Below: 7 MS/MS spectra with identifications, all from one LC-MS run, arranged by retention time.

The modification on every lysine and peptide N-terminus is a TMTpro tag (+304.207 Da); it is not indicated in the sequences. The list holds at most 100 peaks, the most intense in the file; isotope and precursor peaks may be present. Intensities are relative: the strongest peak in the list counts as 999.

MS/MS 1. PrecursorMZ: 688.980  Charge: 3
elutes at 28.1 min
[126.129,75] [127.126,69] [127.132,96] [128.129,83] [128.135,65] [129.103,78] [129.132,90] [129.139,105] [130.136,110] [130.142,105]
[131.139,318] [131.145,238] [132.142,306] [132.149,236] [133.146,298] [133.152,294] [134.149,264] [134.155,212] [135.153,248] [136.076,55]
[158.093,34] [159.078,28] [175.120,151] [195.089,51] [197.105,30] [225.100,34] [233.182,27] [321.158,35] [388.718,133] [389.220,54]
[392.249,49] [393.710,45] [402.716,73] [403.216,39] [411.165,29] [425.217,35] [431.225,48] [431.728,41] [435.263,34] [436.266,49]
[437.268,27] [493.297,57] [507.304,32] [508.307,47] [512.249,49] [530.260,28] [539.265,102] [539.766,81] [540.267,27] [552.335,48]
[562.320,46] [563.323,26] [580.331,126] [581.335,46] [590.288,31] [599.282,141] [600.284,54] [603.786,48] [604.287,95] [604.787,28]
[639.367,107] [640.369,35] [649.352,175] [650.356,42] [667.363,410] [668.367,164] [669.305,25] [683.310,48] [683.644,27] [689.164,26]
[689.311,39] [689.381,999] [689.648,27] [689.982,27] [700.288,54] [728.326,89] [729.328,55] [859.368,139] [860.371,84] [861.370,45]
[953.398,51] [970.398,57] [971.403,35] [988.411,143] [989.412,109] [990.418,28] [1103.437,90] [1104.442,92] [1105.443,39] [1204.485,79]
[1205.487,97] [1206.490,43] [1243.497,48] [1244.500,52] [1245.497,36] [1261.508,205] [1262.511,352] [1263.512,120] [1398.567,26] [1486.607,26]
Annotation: y1 +R (175.12), y3 +SY (425.22), y4 +S (512.25), y5 +S (599.28), y6 +E (728.33), y7 +M (859.37), y8 +E (988.41), y9 +D (1103.44), y10 +T (1204.49), y11 +G (1261.51), y12 +H (1398.57), b1 +S (392.25), b2 +T (493.30), b3 +S (580.33), b4 +S (667.36), b5²⁺ +H (402.72), b6²⁺ +G (431.23), b8²⁺ +TD (539.27), b9²⁺ +E (603.79), b10²⁺ +M (669.31), y1-NH3 (158.09), y2-NH3 (321.16), y8-H2O (970.40), y11-H2O (1243.50), b3-H2O (562.32), b4-H2O (649.35), b5-H2O²⁺ (393.71), b8-H2O²⁺ (530.26), a3 (552.34), a4 (639.37), p-NH3³⁺ (683.31), int GT (159.08), int HG (195.09), int SH-CO (197.11), int SH (225.10), int HGTD (411.17), Imm-Y (136.08), tag reporter (126.13), tag reporter (127.13), tag reporter (127.13), tag reporter (128.13), tag reporter (128.14), tag reporter (129.13), tag reporter (129.14), tag reporter (130.14), tag reporter (130.14), tag reporter (131.14), tag reporter (131.15), tag reporter (132.14), tag reporter (132.15), tag reporter (133.15), tag reporter (133.15), tag reporter (134.15), tag reporter (134.16), tag reporter (135.15), b5²⁺ isotope (403.22), b6²⁺ isotope (431.73), b8²⁺ isotope (539.77), b8²⁺ 2nd isotope (540.27), b3-H2O isotope (563.32), b3 isotope (581.34), y5 isotope (600.28), a4 isotope (640.37), b4-H2O isotope (650.36), b4 isotope (668.37), p-NH3³⁺ isotope (683.64), y6 isotope (729.33), y7 isotope (860.37), y7 2nd isotope (861.37), y8-H2O isotope (971.40), y8 isotope (989.41), y8 2nd isotope (990.42), y9 isotope (1104.44), y9 2nd isotope (1105.44), y10 isotope (1205.49), y10 2nd isotope (1206.49), y11-H2O isotope (1244.50), y11-H2O 2nd isotope (1245.50)
Putative peptide: STSSHGTDEMESSSYR
Chance of being right: 99%
Theoretical neutral mass: 2063.9027 Da
Taxon: Mus musculus
Observed mass: 2063.918 Da
Residues the ladder does not order: S14-Y15

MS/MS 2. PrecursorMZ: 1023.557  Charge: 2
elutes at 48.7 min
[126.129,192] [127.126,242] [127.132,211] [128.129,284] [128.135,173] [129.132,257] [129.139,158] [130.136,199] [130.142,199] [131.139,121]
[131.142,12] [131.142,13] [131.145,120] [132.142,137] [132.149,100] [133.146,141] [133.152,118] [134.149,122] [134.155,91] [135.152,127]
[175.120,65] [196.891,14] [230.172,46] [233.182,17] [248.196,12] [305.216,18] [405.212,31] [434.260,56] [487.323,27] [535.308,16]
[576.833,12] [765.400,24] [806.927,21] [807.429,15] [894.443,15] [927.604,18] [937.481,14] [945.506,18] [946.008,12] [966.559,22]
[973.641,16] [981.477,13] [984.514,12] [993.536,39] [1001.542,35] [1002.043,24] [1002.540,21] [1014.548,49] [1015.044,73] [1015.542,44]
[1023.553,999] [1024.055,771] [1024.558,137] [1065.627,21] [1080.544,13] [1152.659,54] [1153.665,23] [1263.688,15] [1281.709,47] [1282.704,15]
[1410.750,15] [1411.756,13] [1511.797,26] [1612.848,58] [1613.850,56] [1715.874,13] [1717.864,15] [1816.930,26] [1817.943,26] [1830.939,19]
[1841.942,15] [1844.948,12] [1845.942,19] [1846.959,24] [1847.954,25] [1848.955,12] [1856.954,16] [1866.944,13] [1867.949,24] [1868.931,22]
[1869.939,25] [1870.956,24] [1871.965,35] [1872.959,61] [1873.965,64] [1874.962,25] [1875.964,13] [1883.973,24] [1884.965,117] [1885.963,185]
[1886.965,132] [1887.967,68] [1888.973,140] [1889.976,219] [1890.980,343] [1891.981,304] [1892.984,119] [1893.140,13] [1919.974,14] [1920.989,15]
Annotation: y1 +R (175.12), y3 +TE (405.21), y5 +KE (966.56), y6 +V (1065.63), y7 +S (1152.66), y7²⁺ (576.83), y8 +E (1281.71), y9 +E (1410.75), y10 +T (1511.80), y11 +T (1612.85), y11²⁺ (806.93), b1 +E (434.26), b2 +T (535.31), b4 +TE (765.40), b5 +E (894.44), b6 +S (981.48), b7 +V (1080.54), y8-H2O (1263.69), p-H2O²⁺ (1014.55), p-NH3²⁺ (1015.04), p²⁺ (1023.55), intact tag (305.22), tag reporter (126.13), tag reporter (127.13), tag reporter (127.13), tag reporter (128.13), tag reporter (128.14), tag reporter (129.13), tag reporter (129.14), tag reporter (130.14), tag reporter (130.14), tag reporter (131.14), tag reporter (131.14), tag reporter (131.14), tag reporter (131.15), tag reporter (132.14), tag reporter (132.15), tag reporter (133.15), tag reporter (133.15), tag reporter (134.15), tag reporter (134.16), tag reporter (135.15), y11²⁺ isotope (807.43), p-NH3²⁺ isotope (1015.54), p²⁺ isotope (1024.06), p²⁺ 2nd isotope (1024.56), y7 isotope (1153.67), y8 isotope (1282.70), y9 isotope (1411.76), y11 isotope (1613.85)
Putative peptide: ETTEESVKETER
Chance of being right: 99%
Theoretical neutral mass: 2045.0774 Da
Observed mass: 2045.099 Da
Residues the ladder does not order: K8-E9, T10-E11

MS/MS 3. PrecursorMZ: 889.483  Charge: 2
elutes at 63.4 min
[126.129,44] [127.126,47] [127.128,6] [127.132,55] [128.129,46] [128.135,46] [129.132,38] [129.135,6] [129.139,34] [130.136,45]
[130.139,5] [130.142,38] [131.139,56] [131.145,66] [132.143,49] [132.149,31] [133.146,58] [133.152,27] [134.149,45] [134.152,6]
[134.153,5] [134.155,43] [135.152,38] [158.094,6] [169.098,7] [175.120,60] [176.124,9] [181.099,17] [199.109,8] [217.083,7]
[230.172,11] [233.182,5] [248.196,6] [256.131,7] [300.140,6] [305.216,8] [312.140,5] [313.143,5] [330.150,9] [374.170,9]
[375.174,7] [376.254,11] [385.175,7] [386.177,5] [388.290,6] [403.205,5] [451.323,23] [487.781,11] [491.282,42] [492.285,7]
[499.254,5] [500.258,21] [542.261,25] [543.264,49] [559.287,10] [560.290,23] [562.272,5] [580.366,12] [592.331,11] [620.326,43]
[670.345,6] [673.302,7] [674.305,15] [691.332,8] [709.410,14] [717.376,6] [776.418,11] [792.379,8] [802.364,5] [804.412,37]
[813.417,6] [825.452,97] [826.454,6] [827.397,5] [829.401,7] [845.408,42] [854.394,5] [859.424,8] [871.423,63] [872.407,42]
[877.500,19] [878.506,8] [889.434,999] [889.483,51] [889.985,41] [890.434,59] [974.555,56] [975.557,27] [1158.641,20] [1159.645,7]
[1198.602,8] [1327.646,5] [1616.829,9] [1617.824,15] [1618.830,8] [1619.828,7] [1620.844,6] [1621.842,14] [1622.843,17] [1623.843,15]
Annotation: y1 +K (451.32), y2 +E (580.37), y3 +E (709.41), y5 +PA (877.50), y6 +P (974.56), y6²⁺ (487.78), y8 +PS (1158.64), b1 +A (376.25), b2 +D (491.28), b3 +E (620.33), b4 +P (717.38), b5 +S (804.41), b9 (1198.60), b10 +E (1327.65), a3 (592.33), a5 (776.42), p²⁺ (889.48), intact tag (305.22), tag reporter (126.13), tag reporter (127.13), tag reporter (127.13), tag reporter (127.13), tag reporter (128.13), tag reporter (128.14), tag reporter (129.13), tag reporter (129.14), tag reporter (129.14), tag reporter (130.14), tag reporter (130.14), tag reporter (130.14), tag reporter (131.14), tag reporter (131.15), tag reporter (132.14), tag reporter (132.15), tag reporter (133.15), tag reporter (133.15), tag reporter (134.15), tag reporter (134.15), tag reporter (134.15), tag reporter (134.16), tag reporter (135.15), b2 isotope (492.29), y5 isotope (878.51), p²⁺ isotope (889.99), y6 isotope (975.56), y8 isotope (1159.65)
Putative peptide: ADEPSPPAEEK
Chance of being right: 99%
Theoretical neutral mass: 1776.9391 Da
Taxon: Mus musculus
Observed mass: 1776.951 Da
Residues the ladder does not order: P7-A8

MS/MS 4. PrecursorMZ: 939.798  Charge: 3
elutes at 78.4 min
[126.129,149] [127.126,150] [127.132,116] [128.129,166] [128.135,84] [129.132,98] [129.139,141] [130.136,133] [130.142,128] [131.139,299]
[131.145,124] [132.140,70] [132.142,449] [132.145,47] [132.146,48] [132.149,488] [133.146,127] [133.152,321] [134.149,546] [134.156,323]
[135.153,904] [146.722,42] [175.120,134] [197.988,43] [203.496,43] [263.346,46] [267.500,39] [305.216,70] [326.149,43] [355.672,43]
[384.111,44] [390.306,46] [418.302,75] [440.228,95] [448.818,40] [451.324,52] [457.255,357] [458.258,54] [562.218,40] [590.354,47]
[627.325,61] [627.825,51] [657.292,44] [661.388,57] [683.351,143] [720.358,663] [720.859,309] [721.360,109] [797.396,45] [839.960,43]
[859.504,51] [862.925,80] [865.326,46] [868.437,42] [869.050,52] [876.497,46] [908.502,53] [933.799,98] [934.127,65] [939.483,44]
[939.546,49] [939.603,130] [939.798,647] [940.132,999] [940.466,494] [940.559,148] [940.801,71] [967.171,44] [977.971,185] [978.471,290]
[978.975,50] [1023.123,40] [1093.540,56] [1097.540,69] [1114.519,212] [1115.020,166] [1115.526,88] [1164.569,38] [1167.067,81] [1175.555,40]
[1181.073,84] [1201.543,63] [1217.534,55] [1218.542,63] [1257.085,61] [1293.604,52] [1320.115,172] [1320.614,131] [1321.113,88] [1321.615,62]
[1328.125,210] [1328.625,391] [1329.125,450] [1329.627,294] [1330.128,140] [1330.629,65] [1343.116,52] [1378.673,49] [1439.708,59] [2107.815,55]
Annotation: y1 +R (175.12), y4 +PAN (457.26), y6 +PE (683.35), y7 +N (797.40), y8 +A (868.44), y11 +GTA (1097.54), y12²⁺ +R (627.33), y14 +GE (1439.71), y14²⁺ (720.36), y17²⁺ +AVD (862.93), y19²⁺ +TE (977.97), y22²⁺ +ASD (1114.52), b1 +L (418.30), b3 +GD (590.35), b4 +A (661.39), b8 (1093.54), b9 +A (1164.57), b11 +VD (1378.67), b21²⁺ (1181.07), y4-NH3 (440.23), a1 (390.31), p-H2O³⁺ (933.80), p³⁺ (939.80), intact tag (305.22), tag reporter (126.13), tag reporter (127.13), tag reporter (127.13), tag reporter (128.13), tag reporter (128.14), tag reporter (129.13), tag reporter (129.14), tag reporter (130.14), tag reporter (130.14), tag reporter (131.14), tag reporter (131.15), tag reporter (132.14), tag reporter (132.14), tag reporter (132.15), tag reporter (132.15), tag reporter (132.15), tag reporter (133.15), tag reporter (133.15), tag reporter (134.15), tag reporter (134.16), tag reporter (135.15), y4 isotope (458.26), y12²⁺ isotope (627.83), y14²⁺ isotope (720.86), y14²⁺ 2nd isotope (721.36), p-H2O³⁺ isotope (934.13), p³⁺ isotope (940.13), p³⁺ 2nd isotope (940.47), p³⁺ 3rd isotope (940.80), y19²⁺ isotope (978.47), y19²⁺ 2nd isotope (978.98), y22²⁺ isotope (1115.02), y22²⁺ 2nd isotope (1115.53)
Putative peptide: LGDASDTEAVDGERGTAANPEPANR
Chance of being right: 99%
Theoretical neutral mass: 2816.3497 Da
Taxon: Mus musculus
Observed mass: 2816.372 Da
Residues the ladder does not order: G2-D3, S5-D6, T7-E8, V10-D11, G12-E13, G15-A17, P20-E21, P22-N24

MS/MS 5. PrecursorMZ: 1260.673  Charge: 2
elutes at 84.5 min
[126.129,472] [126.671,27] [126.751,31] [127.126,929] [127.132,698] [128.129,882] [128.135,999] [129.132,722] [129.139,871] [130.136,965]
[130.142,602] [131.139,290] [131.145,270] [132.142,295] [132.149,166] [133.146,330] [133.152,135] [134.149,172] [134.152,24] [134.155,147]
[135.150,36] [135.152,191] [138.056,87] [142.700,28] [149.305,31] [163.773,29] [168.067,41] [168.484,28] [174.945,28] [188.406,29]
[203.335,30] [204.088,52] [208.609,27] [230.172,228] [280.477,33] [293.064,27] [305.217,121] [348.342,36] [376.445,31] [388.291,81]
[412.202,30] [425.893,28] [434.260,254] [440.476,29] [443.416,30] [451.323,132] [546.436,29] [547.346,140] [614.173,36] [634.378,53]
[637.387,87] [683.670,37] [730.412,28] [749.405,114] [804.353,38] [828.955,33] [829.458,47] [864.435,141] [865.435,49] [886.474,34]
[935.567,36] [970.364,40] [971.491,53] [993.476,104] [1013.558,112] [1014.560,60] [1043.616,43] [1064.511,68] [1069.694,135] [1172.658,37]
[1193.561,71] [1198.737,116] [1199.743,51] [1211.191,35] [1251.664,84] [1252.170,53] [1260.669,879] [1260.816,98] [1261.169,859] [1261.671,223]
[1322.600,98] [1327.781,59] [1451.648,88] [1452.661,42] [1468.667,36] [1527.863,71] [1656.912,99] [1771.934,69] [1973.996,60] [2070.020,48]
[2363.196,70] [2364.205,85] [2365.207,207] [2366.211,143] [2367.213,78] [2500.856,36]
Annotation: y1 +K (451.32), y3 +GE (637.39), y4 +K (1069.69), y5 +E (1198.74), y6 +E (1327.78), y8 +AE (1527.86), y9 +E (1656.91), y9²⁺ (828.96), y10 +D (1771.93), y10²⁺ (886.47), y12 +SD (1974.00), b1 +E (434.26), b2 +I (547.35), b3 +S (634.38), b4 +D (749.41), b5 +D (864.44), b6 +E (993.48), b7 +A (1064.51), b8 +E (1193.56), b9 +E (1322.60), b10 +E (1451.65), b13 +KGE (2070.02), p-H2O²⁺ (1251.66), p²⁺ (1260.67), intact tag (305.22), tag reporter (126.13), tag reporter (127.13), tag reporter (127.13), tag reporter (128.13), tag reporter (128.14), tag reporter (129.13), tag reporter (129.14), tag reporter (130.14), tag reporter (130.14), tag reporter (131.14), tag reporter (131.15), tag reporter (132.14), tag reporter (132.15), tag reporter (133.15), tag reporter (133.15), tag reporter (134.15), tag reporter (134.15), tag reporter (134.16), tag reporter (135.15), tag reporter (135.15), y9²⁺ isotope (829.46), b5 isotope (865.44), y5 isotope (1199.74), p-H2O²⁺ isotope (1252.17), p²⁺ isotope (1261.17), p²⁺ 2nd isotope (1261.67), b10 isotope (1452.66)
Putative peptide: EISDDEAEEEKGEK
Chance of being right: 99%
Theoretical neutral mass: 2519.3060 Da
Taxon: Mus musculus
Observed mass: 2519.331 Da
Residues the ladder does not order: G12-E13

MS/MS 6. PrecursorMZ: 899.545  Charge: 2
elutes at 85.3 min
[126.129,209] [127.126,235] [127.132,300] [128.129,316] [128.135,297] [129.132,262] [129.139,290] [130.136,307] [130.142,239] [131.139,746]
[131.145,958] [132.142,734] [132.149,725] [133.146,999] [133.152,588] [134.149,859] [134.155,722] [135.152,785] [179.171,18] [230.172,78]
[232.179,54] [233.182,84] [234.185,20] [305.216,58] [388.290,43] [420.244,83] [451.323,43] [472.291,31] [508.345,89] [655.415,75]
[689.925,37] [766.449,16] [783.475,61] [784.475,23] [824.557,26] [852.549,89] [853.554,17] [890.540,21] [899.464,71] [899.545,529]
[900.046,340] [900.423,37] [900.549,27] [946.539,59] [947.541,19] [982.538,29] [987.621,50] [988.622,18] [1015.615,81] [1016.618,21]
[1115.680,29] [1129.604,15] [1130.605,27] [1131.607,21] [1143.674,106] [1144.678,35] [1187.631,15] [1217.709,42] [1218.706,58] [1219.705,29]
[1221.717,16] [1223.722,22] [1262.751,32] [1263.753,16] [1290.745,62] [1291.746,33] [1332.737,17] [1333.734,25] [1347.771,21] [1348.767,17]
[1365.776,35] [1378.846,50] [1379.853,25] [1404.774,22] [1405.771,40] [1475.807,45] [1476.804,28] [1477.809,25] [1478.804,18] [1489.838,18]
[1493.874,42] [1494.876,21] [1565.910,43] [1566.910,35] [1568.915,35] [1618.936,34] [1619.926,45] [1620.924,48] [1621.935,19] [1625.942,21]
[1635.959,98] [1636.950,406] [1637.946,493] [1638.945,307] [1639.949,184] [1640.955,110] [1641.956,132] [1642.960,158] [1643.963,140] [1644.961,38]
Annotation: y1 +K (451.32), y2 +G (508.35), y3 +F (655.42), y4 +Q (783.48), y5 +Y (946.54), y6 +K (1378.85), y6²⁺ (689.93), b1 +D (420.24), b2 +K (852.55), b3 +Y (1015.62), b4 +Q (1143.67), b5 +F (1290.75), b6 +G (1347.77), y4-NH3 (766.45), a2 (824.56), a3 (987.62), a4 (1115.68), a5 (1262.75), p-H2O²⁺ (890.54), p²⁺ (899.55), intact tag (305.22), tag reporter (126.13), tag reporter (127.13), tag reporter (127.13), tag reporter (128.13), tag reporter (128.14), tag reporter (129.13), tag reporter (129.14), tag reporter (130.14), tag reporter (130.14), tag reporter (131.14), tag reporter (131.15), tag reporter (132.14), tag reporter (132.15), tag reporter (133.15), tag reporter (133.15), tag reporter (134.15), tag reporter (134.16), tag reporter (135.15), y4 isotope (784.48), b2 isotope (853.55), p²⁺ isotope (900.05), p²⁺ 2nd isotope (900.55), y5 isotope (947.54), a3 isotope (988.62), b3 isotope (1016.62), b4 isotope (1144.68), a5 isotope (1263.75), b5 isotope (1291.75), b6 isotope (1348.77), y6 isotope (1379.85)
Putative peptide: DKYQFGK
Chance of being right: 99%
Theoretical neutral mass: 1797.0607 Da
Taxon: Mus musculus
Observed mass: 1797.075 Da
Residues the ladder does not order: none

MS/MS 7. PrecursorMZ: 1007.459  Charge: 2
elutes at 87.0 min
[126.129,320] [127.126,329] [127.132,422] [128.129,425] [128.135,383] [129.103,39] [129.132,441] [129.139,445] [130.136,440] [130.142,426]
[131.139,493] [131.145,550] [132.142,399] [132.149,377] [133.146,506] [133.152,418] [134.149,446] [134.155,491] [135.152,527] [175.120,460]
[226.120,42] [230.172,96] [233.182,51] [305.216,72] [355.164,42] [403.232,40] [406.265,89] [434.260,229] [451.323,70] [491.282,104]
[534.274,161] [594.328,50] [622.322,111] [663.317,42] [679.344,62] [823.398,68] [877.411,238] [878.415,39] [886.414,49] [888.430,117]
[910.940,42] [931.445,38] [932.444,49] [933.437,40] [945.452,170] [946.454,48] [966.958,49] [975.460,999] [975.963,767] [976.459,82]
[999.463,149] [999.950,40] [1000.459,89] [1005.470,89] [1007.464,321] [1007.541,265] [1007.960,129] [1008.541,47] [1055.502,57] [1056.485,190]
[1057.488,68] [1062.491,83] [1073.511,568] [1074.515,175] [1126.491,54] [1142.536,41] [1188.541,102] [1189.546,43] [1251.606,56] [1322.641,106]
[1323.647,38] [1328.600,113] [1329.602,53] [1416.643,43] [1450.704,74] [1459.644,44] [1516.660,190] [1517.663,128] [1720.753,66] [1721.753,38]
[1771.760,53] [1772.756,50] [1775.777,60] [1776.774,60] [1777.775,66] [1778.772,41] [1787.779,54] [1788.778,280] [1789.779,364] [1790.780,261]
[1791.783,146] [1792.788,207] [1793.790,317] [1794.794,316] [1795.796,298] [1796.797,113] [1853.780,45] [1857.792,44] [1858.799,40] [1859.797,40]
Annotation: y1 +R (175.12), y3 +ID (403.23), y4 +M (534.27), y5 +E (663.32), y7 +PQ (888.43), y8 +G (945.45), y9 +Q (1073.51), y10 +D (1188.54), b1 +E (434.26), b2 +G (491.28), b3 +M (622.32), b4 +G (679.34), b8 (1126.49), y9-H2O (1055.50), y9-NH3 (1056.49), y12-CH4SO (1328.60), y13-CH4SO (1459.64), y14-CH4SO (1516.66), b6-CH4SO (877.41), b7-CH4SO (1005.47), b8-CH4SO (1062.49), b11-CH4SO (1416.64), a1 (406.27), a3 (594.33), p-CH4SO²⁺ (975.46), p²⁺ (1007.46), int PQE (355.16), intact tag (305.22), tag reporter (126.13), tag reporter (127.13), tag reporter (127.13), tag reporter (128.13), tag reporter (128.14), tag reporter (129.13), tag reporter (129.14), tag reporter (130.14), tag reporter (130.14), tag reporter (131.14), tag reporter (131.15), tag reporter (132.14), tag reporter (132.15), tag reporter (133.15), tag reporter (133.15), tag reporter (134.15), tag reporter (134.16), tag reporter (135.15), b6-CH4SO isotope (878.42), y8 isotope (946.45), p-CH4SO²⁺ isotope (975.96), p-CH4SO²⁺ 2nd isotope (976.46), p²⁺ isotope (1007.96), y9-NH3 isotope (1057.49), y9 isotope (1074.52), y10 isotope (1189.55), y12-CH4SO isotope (1329.60), y14-CH4SO isotope (1517.66)
Putative peptide: EGMGM(+15.99)DQGPQEMIDR
Chance of being right: 99%
Theoretical neutral mass: 2012.8926 Da
Taxon: Mus musculus
Observed mass: 2012.903 Da
Residues the ladder does not order: P9-Q10, I13-D14

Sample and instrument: The sample was sourced from Mus musculus. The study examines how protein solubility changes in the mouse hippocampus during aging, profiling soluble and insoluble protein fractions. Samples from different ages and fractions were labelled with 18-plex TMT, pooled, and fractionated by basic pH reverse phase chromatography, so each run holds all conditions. Conditions of this sample: run type: fraction series; material: hippocampus; fraction: 10. The digest was prepared with trypsin. The fragmentation method was HCD, and the measurements were made on Orbitrap Exploris 480.